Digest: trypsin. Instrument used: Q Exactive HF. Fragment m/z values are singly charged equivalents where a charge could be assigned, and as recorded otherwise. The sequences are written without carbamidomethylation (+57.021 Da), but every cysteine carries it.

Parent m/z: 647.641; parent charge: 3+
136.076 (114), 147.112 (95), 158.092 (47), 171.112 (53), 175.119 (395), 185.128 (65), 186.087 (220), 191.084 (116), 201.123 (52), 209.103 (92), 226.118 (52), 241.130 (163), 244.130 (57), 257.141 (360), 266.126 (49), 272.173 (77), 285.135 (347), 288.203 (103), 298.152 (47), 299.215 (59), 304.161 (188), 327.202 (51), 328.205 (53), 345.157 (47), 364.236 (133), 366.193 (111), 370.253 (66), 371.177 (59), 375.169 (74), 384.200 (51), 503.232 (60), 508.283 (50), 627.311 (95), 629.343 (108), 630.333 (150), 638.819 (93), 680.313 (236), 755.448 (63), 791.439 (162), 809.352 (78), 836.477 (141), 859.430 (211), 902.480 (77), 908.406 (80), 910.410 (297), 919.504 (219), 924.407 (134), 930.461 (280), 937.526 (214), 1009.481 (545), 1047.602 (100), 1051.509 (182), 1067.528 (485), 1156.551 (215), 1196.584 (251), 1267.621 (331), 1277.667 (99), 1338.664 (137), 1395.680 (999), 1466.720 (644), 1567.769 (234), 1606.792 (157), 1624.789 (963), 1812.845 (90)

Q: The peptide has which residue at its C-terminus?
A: Arginine (R)

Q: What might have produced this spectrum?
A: GAGMGTAGAAGAPGMRPPEER
Confidence: 99%

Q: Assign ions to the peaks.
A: 175.119 y1; 304.161 y2; 627.311 y5; 1196.584 y11; 1267.621 y12; 1338.664 y13; 1395.680 y14; 1466.720 y15; 1567.769 y16; 1624.789 y17; 1812.845 y19; 186.087 b3; 1051.509 y9-NH3; 158.092 a3; 226.118 int. GAP

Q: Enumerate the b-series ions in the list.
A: b3.

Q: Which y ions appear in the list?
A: y1, y2, y5, y11, y12, y13, y14, y15, y16, y17 and y19.

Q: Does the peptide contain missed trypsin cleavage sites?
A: No.

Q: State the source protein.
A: PRC-barrel domain protein (SRIMR7_11620, A0ABY3YY85), residues 123 to 143.